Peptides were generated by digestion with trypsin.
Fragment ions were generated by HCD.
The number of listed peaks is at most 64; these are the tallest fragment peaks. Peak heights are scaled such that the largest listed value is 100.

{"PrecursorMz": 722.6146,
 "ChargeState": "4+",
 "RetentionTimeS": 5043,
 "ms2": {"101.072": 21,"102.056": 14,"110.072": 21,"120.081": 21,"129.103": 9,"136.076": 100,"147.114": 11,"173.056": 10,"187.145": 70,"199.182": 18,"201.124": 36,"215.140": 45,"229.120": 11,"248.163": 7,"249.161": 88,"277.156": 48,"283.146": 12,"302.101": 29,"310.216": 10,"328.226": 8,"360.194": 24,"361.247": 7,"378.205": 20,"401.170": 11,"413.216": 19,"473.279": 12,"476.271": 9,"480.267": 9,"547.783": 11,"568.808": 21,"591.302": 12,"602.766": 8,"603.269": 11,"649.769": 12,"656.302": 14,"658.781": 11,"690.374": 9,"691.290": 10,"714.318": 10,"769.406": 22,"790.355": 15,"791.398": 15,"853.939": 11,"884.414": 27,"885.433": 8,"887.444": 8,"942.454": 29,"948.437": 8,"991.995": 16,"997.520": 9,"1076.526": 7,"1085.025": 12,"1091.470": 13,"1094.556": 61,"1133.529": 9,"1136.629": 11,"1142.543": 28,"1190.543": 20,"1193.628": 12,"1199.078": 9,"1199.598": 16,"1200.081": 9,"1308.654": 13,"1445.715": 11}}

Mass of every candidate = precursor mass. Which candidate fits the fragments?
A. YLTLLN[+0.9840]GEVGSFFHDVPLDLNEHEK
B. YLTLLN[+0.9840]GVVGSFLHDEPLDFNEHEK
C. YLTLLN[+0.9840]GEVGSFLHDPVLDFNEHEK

YLTLLN[+0.9840]GEVGSFFHDVPLDLNEHEK, candidate A. b and y ions with a match: 16 for A, 8 for B and 10 for C.

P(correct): 98%
Matched peaks: 102.056 (imm E) | 110.072 (imm H) | 120.081 (imm F) | 129.103 (y1-H2O+) | 136.076 (imm Y) | 147.114 (y1+) | 173.056 (int N[+0.9840]G) | 187.145 (int LT-CO) | 201.124 (int LN[+0.9840]-CO) | 215.140 (int LT) | 229.120 (int LN[+0.9840]) | 249.161 (a2+) | 277.156 (b2+) | 302.101 (int N[+0.9840]GE) | 310.216 (int VPL) | 328.226 (int LTL) | 360.194 (b3-H2O+) | 378.205 (b3+) | 401.170 (int N[+0.9840]GEV) | 413.216 (y3+) | 473.279 (b4-H2O+) | 547.783 (y9++) | 656.302 (y5+) | 884.414 (y7+) | 887.444 (b8-H2O+) | 942.454 (y16++) | 991.995 (y17++) | 997.520 (y8+) | 1076.526 (y9-H2O+) | 1085.025 (y19++) | 1094.556 (y9+) | 1133.529 (y20-H2O++) | 1142.543 (y20++) | 1193.628 (y10+) | 1199.078 (y21++) | 1308.654 (y11+) | 1445.715 (y12+)